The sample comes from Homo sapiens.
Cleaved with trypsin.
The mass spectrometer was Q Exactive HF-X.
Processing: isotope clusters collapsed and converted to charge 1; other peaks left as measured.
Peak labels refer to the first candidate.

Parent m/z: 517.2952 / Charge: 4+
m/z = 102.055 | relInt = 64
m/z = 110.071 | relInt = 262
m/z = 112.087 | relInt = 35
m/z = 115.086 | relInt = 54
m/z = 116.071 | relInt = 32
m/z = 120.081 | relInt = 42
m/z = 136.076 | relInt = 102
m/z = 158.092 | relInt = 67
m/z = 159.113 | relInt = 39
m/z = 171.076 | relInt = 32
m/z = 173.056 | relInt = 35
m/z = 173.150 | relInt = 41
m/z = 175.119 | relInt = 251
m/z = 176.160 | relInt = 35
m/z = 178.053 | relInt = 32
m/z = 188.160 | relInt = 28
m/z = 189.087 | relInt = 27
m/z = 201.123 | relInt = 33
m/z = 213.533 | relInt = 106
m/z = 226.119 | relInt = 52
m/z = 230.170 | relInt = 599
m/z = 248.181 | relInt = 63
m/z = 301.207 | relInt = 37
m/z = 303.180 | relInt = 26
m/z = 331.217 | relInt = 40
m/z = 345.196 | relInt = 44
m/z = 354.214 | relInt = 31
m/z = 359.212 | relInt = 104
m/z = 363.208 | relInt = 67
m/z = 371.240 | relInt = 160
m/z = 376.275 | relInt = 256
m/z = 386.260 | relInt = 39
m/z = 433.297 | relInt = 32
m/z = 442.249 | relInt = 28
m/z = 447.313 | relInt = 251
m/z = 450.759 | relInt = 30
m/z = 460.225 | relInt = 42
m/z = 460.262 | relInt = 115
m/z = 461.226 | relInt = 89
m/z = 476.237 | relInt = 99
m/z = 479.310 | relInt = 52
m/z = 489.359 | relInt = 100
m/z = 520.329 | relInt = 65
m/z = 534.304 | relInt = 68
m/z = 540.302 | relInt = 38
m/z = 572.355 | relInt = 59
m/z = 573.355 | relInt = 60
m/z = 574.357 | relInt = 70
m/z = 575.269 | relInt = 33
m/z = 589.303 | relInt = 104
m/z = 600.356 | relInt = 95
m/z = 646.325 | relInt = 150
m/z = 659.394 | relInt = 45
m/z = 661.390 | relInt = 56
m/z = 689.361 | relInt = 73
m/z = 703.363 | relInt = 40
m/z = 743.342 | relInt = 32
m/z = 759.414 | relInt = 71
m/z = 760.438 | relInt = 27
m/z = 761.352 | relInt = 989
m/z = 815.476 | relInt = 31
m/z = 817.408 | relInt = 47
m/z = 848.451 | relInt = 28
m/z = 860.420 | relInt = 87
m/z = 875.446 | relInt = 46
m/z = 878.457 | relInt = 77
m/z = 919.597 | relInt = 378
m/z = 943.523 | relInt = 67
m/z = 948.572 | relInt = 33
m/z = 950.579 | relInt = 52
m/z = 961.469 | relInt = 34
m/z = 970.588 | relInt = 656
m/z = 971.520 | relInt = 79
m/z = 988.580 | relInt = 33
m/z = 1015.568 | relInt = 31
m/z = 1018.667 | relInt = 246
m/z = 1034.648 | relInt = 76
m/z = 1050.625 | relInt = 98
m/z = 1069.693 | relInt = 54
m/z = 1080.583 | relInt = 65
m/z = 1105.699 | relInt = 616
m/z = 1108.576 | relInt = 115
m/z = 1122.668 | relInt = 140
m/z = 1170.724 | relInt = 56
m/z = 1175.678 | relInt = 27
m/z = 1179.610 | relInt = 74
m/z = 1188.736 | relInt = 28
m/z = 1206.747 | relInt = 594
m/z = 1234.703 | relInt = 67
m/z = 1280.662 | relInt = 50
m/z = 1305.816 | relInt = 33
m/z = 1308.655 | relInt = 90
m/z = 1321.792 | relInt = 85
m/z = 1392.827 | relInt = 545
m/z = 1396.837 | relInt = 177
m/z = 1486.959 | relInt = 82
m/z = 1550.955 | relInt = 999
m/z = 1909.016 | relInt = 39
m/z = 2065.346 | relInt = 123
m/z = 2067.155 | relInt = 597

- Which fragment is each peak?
  376.275 y1 +K(tmt), 447.313 y2 +A, 919.597 y4 +K(tmt)D, 1018.667 y5 +V, 1105.699 y6 +S, 1206.747 y7 +T, 1305.816 y8 +V, 359.212 b1 +(tmt)-E, 460.262 b2 +T, 589.303 b3 +E, 646.325 b4 +G, 761.352 b5 +D, 860.420 b6 +V, 961.469 b7 +T, 1188.736 y7-H2O, 442.249 b2-H2O, 743.342 b5-H2O, 331.217 a1, 659.394 int. SVK(tmt)D, 102.055 imm. E, 230.170 tag ion

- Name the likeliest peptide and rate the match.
  1) (tmt)-ETEGDVTSVK(tmt)DAK(tmt) - high

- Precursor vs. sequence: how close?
  The calculated value is m/z 517.2951, and the resulting error is +0.3 ppm.

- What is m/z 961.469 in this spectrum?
  The signal at m/z 961.469 is annotated b7: the first 7 residues (ETEGDVT), charge 1+.

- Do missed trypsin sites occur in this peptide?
  The chain stayed uncut after K10, which makes 1.

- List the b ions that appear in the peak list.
  b1, b2, b3, b4, b5, b6 and b7.